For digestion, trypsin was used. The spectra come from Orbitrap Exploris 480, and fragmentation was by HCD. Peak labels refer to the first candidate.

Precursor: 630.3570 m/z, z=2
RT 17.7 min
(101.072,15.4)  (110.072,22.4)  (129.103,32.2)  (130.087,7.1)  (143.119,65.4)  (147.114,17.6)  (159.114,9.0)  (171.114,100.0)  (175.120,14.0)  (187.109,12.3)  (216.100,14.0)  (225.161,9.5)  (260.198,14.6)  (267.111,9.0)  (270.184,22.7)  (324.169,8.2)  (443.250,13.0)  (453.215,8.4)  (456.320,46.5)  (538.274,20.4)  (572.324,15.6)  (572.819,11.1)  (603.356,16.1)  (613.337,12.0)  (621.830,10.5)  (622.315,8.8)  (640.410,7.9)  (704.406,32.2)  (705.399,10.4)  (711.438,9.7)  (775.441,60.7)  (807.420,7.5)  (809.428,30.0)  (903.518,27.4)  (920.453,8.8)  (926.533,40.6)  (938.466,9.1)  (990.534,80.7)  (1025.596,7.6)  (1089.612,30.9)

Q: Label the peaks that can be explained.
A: y1 at 147.114, y2 at 260.198, y4 at 456.320, y5 at 603.356, y6 at 704.406, y7 at 775.441, y9 at 990.534, y10 at 1089.612, b2 at 171.114, b3 at 270.184, y1-18 at 129.103, y1-17 at 130.087, y6-64 at 640.410, y8-18^2 at 443.250, y9-64 at 926.533, a2 at 143.119, int(SQ) at 216.100, imm. Q at 101.072

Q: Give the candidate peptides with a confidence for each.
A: AVVSQATM(+15.99)PVLK
Estimated confidence: 99%
Probably co-isolated: SVHEPMYTGLK (2+), giving b2 at 187.109, b3 at 324.169, b4 at 453.215, y7 at 809.428, y8 at 938.466